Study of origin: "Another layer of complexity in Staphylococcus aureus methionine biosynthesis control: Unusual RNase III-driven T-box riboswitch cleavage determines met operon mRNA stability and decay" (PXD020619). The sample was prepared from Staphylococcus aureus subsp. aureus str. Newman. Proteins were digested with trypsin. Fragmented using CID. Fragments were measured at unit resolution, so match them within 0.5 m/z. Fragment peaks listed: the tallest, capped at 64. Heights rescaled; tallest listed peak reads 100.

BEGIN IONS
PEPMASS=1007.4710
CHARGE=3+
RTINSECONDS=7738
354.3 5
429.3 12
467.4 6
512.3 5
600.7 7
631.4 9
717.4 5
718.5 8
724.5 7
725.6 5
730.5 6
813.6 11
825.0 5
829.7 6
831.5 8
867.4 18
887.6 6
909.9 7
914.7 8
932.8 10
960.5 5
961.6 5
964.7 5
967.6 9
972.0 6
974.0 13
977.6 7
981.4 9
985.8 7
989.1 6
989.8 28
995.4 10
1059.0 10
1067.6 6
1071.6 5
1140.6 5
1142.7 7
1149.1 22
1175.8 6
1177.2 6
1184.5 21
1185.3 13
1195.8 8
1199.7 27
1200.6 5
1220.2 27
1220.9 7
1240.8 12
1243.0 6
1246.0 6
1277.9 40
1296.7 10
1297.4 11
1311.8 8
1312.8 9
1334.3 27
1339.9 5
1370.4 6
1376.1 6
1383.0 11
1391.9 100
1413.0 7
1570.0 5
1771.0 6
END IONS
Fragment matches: y3 +FPR(+10.01) 429.3, y5 +SD 631.4, y6 +V 730.5, y7 +H 867.4, y8 +Q 995.4, y9 +F 1142.7, y10 +G 1199.7, y11 +L 1312.8, y13 +EQ 1570.0, y17^2+ 1067.6, y18^2+ +Y 1149.1, y19^2+ +A 1184.5, y20^2+ +A 1220.2, y21^2+ +D 1277.9, y22^2+ +L 1334.3, y23^2+ +D 1391.9, y24^3+ +H 974.0, b3 +THD 354.3, b4 +L 467.4, b7 +DAA 724.5, b8 +Y 887.6, b20^2+ 1195.8, b22^2+ +SD 1296.7, b23^2+ +F 1370.4, y8-H2O 977.6, y15-H2O^2+ 914.7, b12-H2O^2+ 717.4, y23-H2O^2+ or y23-NH3^2+ 1383.0, y10 isotope 1200.6
Putative IDs:
1. THDLDAAYQC(+57.02)YIEQLGFQHVSDFPR(+10.01)	secure
Formula: C128[13C]6H192N32[15N]4O42S
Intensity explained: 62%
Bonds covered: 18 of 24
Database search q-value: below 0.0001
Observed mass: 3019.391 Da
Order not fixed by the main ion series: Q9-I12, E13-Q14, S21-D22, P24-R25